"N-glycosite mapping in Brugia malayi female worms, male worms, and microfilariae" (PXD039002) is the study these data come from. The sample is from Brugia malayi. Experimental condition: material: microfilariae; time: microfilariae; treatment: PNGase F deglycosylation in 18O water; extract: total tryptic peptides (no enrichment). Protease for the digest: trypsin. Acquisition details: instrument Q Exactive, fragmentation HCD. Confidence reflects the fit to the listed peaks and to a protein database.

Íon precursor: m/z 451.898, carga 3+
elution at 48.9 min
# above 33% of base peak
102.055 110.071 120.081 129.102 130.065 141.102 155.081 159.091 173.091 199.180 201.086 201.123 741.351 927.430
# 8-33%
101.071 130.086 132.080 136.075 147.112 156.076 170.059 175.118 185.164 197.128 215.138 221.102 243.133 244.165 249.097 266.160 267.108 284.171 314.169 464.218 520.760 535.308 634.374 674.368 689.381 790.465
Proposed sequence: AELIWAQEEHK, 99%
PTMs: none
Formula: C61H92N16O19
Theoretical neutral mass: 1352.6725 Da
Matched intensity: 60%
Cleavages seen: 6 of 10
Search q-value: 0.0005
Protein's organism: Brugia malayi
Ions assigned: [(110.071, "imm H"), (159.091, "imm W"), (173.091, "a2"), (102.055, "imm E"), (201.086, "b2"), (129.102, "y1-H2O"), (741.351, "y6"), (927.430, "y7"), (147.112, "y1"), (284.171, "y2"), (215.138, "int. EL-CO"), (464.218, "y7 2+"), (130.086, "y1-NH3"), (266.160, "y2-H2O"), (243.133, "int. EL"), (520.760, "y8 2+"), (249.097, "int. EH-H2O"), (314.169, "b3"), (267.108, "int. EH"), (101.071, "imm Q")]